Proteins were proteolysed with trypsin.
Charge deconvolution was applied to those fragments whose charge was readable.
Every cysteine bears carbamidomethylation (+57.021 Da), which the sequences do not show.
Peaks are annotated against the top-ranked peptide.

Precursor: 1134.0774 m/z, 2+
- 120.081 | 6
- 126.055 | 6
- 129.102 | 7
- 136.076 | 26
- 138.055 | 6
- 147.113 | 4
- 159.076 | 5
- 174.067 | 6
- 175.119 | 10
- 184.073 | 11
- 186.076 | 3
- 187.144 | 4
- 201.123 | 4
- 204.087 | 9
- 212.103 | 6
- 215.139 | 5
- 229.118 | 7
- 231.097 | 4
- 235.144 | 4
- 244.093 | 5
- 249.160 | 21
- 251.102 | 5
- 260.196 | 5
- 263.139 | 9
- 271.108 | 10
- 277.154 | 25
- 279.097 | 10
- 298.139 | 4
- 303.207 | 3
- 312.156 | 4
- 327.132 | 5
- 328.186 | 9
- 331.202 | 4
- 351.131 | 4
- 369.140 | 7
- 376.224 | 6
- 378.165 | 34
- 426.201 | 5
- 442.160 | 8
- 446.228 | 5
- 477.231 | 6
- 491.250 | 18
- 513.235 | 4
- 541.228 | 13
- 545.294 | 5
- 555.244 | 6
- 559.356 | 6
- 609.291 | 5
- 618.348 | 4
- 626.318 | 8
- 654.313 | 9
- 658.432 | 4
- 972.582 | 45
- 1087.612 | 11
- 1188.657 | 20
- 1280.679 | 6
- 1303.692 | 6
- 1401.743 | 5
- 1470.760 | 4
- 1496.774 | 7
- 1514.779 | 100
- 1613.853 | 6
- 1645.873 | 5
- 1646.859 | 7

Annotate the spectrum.
175.12 is y1 +R; 559.36 is y5; 658.43 is y6 +V; 972.58 is y9 +TNV; 1087.61 is y10 +N[Deamidated]; 1188.66 is y11 +T; 1303.69 is y12 +D; 1514.78 is y14 +PN; 1613.85 is y15 +V; 277.15 is b2 +YI; 376.22 is b3 +V; 491.25 is b4 +D; 654.31 is b5 +Y; 1496.77 is y14-H2O; 249.16 is a2; 626.32 is a5; 187.14 is internal TL-CO; 212.10 is internal PN; 215.14 is internal TL; 235.14 is internal YV-CO; 251.10 is internal DY-CO; 263.14 is internal YV; 279.10 is internal DY; 327.13 is internal PND; 328.19 is internal IVD; 378.17 is internal VDY; 426.20 is internal VPND; 477.23 is internal VDYV; 136.08 is Y immonium

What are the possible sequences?
YIVDYVPNDTN[Deamidated]TNVVATLVR
Estimated probability: 98%

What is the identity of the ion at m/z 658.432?
m/z 658.432 represents y6, namely the last 6 residues (VATLVR), charge 1+.

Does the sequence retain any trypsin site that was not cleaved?
Missed cleavages: none.

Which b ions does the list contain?
b2, b3, b4 and b5.

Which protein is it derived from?
LOW QUALITY PROTEIN: eIF-2-alpha kinase activator GCN1 (LOC118266886, A0A9R0EI93, Spodoptera frugiperda), residues 706 to 725.